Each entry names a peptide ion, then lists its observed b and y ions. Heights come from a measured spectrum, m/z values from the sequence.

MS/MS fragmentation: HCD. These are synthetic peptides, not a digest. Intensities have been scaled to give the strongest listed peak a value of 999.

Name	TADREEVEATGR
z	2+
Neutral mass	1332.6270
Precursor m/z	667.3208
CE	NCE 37
# mass,Relative,assignment
173.092,228,b2
175.119,302,y1
232.140,93,y2
288.119,57,b3
333.188,77,y3
401.190,11,b7 2+
404.225,469,y4
444.220,141,b4
465.712,63,b8 2+
501.230,12,b9 2+
523.765,999,y9 2+
533.268,250,y5
573.263,73,b5
581.278,94,y10 2+
616.797,89,y11 2+
632.336,341,y6
702.305,247,b6
761.379,320,y7
801.374,139,b7
890.421,433,y8
930.416,477,b8
1001.453,190,b9
1102.501,98,b10
1159.523,104,b11
//

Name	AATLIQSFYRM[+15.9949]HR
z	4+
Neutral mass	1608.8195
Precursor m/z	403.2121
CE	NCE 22
# mass,Relative,assignment
143.081,97,b2
175.119,47,y1
244.129,123,b3
309.154,13,y6 3+
338.164,12,y7 3+
357.213,191,b4
380.850,31,y8 3+
389.693,105,y5 2+
418.545,57,y9 3+
456.240,15,y10 3+
463.227,163,y6 2+
470.297,96,b5
489.922,31,y11 3+
506.743,999,y7 2+
513.601,9,y12 3+
570.772,688,y8 2+
627.314,488,y9 2+
683.856,87,y10 2+
//

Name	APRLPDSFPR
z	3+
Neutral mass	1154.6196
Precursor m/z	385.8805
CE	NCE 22
# mass,Relative,assignment
136.589,34,y2 2+
163.103,3,b3 2+
169.097,21,b2
175.119,39,y1
210.124,30,y3 2+
219.645,28,b4 2+
253.640,25,y4 2+
268.171,57,b5 2+
272.172,573,y2
325.198,29,b3
325.685,213,b6 2+
359.680,88,y6 2+
369.201,70,b7 2+
416.222,7,y7 2+
419.240,148,y3
438.282,215,b4
442.735,22,b8 2+
494.272,223,y8 2+
506.272,406,y4
542.799,999,y9 2+
621.299,147,y5
650.362,95,b6
718.352,22,y6
737.394,132,b7
831.436,4,y7
884.462,8,b8
//

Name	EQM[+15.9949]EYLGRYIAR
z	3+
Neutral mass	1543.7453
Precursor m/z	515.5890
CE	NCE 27
# mass,Relative,assignment
175.119,108,y1
246.156,42,y2
258.108,107,b2
339.706,29,y5 2+
368.217,766,y6 2+
424.759,822,y7 2+
506.290,933,y8 2+
522.303,70,y4
570.812,959,y9 2+
644.329,999,y10 2+
//